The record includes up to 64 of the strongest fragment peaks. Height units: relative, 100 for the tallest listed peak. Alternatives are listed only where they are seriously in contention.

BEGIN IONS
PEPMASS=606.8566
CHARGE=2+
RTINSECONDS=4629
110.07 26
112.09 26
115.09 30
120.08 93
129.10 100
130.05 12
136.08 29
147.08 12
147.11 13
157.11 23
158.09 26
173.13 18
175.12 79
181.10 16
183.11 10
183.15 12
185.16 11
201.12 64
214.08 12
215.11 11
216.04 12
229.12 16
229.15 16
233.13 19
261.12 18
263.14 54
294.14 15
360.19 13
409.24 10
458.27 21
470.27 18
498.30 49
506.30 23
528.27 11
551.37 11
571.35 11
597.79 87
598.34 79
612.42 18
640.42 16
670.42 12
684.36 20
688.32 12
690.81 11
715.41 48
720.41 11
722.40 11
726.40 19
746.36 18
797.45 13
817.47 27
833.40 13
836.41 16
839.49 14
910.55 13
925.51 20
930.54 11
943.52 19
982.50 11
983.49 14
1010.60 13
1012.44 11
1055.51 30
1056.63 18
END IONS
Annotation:
175.12 → y1+ +R
715.41 → y5+
943.52 → y7+ +LD
498.30 → b4+
684.36 → b5+ +E[Carbamidomethyl]
797.45 → b6+ +L
925.51 → b7+ +Q
157.11 → y1-H2O+
158.09 → y1-NH3+
598.34 → precursor-NH3++
528.27 → int. LLDE[Carbamidomethyl]
112.09 → immonium R-NH3
Proposed peptide: RLLDE[Carbamidomethyl]LQLR, 90%
Mods: carbamidomethylation on E5
Elemental formula: C52H93N17O16
Cleavages seen: 6 of 8
Species: Bos taurus

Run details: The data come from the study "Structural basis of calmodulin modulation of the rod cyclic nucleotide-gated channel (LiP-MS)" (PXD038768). Source species: Bos taurus. Conditions of this sample: material: rod outer segment membranes. Protein digestion was performed with trypsin. Instrument: Orbitrap Exploris 480; fragmentation: HCD.